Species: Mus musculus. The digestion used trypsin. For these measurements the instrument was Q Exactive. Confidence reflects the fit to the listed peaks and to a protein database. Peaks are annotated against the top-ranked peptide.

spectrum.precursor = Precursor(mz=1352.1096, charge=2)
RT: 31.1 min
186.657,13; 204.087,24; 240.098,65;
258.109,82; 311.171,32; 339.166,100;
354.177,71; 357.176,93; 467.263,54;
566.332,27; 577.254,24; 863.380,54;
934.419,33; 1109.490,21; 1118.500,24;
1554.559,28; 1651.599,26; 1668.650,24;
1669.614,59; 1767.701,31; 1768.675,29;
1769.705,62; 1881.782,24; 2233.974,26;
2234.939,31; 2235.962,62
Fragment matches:
577.254 → y5
863.380 → y8
934.419 → y9
1668.650 → y15
1767.701 → y16
2233.974 → y21
258.109 → b2
357.176 → b3
1651.599 → y15-NH3
240.098 → b2-H2O
339.166 → b3-H2O
354.177 → int(PAGQ)
467.263 → int(PAGQI)
566.332 → int(PAGQIV)
Top candidate: EQVLPAGQIVNC[+57.0215]DC[+57.0215]NAAGTQGNAC[+57.0215]R
Match confidence: highly likely
Formula: C106H175N37O40S3; Share of listed intensity explained: 63%; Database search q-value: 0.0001; Protein match: Laminin subunit alpha-5 (Lama5, Q61001); Protein's organism: Mus musculus; Residues whose order the peaks leave open: E1-Q2, P5-I9, N11-A16, G18-Q20, G21-R25